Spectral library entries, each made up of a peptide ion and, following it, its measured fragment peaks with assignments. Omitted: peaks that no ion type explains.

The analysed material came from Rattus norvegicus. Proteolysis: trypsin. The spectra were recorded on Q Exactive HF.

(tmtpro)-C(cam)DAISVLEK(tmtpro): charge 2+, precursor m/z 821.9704
305.214(48) tag ion
451.320(100) y1
580.272(50) b2
580.362(32) y2
651.310(52) b3
693.448(49) y3
764.394(62) b4
833.414(18) b5-H2O
851.425(43) b5
879.547(58) y5
932.483(35) b6-H2O
950.494(39) b6
1063.578(42) b7
1192.620(34) b8
Estimated confidence: very strong

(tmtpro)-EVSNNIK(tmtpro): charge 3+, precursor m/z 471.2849
305.215(22) tag ion
406.262(5) a1
434.257(33) b1
451.320(100) y1
505.330(4) a2
533.325(25) b2
564.404(7) y2
602.346(9) b3-H2O
620.358(13) b3
734.401(16) b4
820.448(4) a5
831.416(9) b5-NH3
848.443(16) b5
Estimated confidence: very strong

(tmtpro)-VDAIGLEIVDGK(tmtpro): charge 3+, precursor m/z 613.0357
143.118(7) IG-CO internal
171.113(5) IG internal
215.139(3) LE-CO internal
243.134(4) LE internal
300.156(4) DAI internal
305.214(4) tag ion
404.283(6) b1
451.320(10) y1
508.341(32) y2
519.310(10) b2
562.352(2) a3
590.347(31) b3
605.358(3) y3-H2O
623.368(45) y3
675.436(3) a4
703.431(32) b4
722.437(25) y4
760.452(100) b5
835.521(5) y5
873.536(9) b6
1002.579(41) b7
1115.664(3) b8
Estimated confidence: very strong